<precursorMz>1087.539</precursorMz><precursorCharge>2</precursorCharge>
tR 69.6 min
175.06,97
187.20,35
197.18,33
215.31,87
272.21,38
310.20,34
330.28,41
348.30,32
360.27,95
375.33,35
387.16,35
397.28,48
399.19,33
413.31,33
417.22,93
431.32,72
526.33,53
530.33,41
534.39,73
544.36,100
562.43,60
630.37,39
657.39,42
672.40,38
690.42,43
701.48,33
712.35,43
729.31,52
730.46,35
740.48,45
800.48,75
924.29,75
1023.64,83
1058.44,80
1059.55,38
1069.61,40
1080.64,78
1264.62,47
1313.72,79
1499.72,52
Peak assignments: y_1 = 175.06, y_3 = 360.27, y_6 = 690.42, y_11 = 1313.72, y_13 = 1499.72, b_2 = 215.31, b_5 = 562.43, b_2-H2O = 197.18, b_3-H2O = 310.20, b_4-H2O = 397.28, a_2 = 187.20, b_5-H2O or y_9 2+ = 544.36, y_11 2+ or b_6-H2O = 657.39, y_8 or y_16 2+ = 924.29
Top candidate: ITLSFIGEPEYAYSQDGKR
Estimated confidence: 0.99
Modified residues: none; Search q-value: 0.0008; Precursor neutral mass: 2173.063 Da

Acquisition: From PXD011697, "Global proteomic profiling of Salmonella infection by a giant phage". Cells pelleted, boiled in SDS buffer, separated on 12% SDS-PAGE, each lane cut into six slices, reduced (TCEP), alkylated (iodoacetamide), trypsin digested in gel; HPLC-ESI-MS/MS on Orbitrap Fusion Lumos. Sample conditions: organism: Salmonella enterica serovar Typhimurium; material: cells; medium: M9CA medium with glucose. The proteins underwent trypsin digestion. Acquisition instrument: Orbitrap Fusion Lumos. Fragment masses are of low resolution, good to about 0.5 m/z.